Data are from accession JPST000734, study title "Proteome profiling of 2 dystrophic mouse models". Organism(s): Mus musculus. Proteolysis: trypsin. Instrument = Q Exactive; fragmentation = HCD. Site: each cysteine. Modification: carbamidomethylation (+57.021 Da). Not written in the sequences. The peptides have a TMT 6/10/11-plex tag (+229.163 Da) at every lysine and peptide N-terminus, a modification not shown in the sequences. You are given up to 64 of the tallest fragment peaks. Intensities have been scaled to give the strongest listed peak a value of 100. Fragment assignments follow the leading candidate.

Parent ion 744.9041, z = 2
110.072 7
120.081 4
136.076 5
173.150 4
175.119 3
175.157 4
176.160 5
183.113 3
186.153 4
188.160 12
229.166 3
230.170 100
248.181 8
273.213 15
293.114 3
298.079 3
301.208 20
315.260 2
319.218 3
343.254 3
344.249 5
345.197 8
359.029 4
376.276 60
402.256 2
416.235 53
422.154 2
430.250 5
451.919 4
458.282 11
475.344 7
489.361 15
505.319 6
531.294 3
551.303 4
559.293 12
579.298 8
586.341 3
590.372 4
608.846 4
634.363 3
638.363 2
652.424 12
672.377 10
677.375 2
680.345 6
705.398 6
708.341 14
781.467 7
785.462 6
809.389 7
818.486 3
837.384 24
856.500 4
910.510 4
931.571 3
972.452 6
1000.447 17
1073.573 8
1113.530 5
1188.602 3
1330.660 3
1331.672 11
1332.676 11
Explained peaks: 376.28 y1; 489.36 y2; 652.42 y3; 781.47 y4; 910.51 y5; 1073.57 y6; 1188.60 y7; 301.21 b1; 416.24 b2; 579.30 b3; 708.34 b4; 837.38 b5; 1000.45 b6; 1113.53 b7; 273.21 a1; 551.30 a3; 680.35 a4; 809.39 a5; 972.45 a6; 293.11 int. YE; 422.15 int. YEE; 136.08 immonium Y; 230.17 intact tag
Sequence: ADYEEYIK [confident, 99%]
Formula: C63[13C]8H107N11[15N]2O21
Calculated mass: 1487.7914 Da
Cleavages seen: 7 of 7
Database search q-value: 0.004
Source protein: Glycogen phosphorylase, muscle form (Pygm, Q9WUB3)
Protein's organism: Mus musculus
Measured neutral mass: 1487.794 Da
Specificity: one end was not made by the enzyme